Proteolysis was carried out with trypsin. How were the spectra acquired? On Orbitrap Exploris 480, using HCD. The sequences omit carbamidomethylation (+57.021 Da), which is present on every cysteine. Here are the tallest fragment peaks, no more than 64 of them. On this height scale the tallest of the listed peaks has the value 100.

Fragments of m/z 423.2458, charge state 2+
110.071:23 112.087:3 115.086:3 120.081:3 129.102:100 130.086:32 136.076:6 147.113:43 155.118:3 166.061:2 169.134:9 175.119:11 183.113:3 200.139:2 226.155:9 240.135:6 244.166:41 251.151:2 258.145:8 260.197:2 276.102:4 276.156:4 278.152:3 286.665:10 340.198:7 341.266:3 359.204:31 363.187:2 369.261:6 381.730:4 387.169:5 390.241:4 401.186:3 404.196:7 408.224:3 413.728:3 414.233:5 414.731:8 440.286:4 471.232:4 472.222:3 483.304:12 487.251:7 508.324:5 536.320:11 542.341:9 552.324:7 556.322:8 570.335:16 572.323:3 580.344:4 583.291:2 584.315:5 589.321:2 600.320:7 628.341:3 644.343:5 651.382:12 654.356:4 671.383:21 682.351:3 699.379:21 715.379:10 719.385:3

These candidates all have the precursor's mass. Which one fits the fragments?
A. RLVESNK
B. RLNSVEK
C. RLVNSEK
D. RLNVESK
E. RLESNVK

Answer: C (RLVNSEK). Matched b and y fragment ions: 3 for A, 4 for B, 7 for C, 4 for D and 3 for E.

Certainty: strong
Annotated peaks:
y1-H2O: 129.10
y1: 147.11
y1-NH3: 130.09
b6: 699.38
a6: 671.38
b5: 570.34
b4: 483.30
a5: 542.34
prec-NH3²⁺: 414.73
y2-H2O: 258.15
b5-H2O: 552.32
b3: 369.26
int LVNS: 414.23
y2: 276.16
immonium R-NH3: 112.09
b6-NH3: 682.35
a3: 341.27
y3: 363.19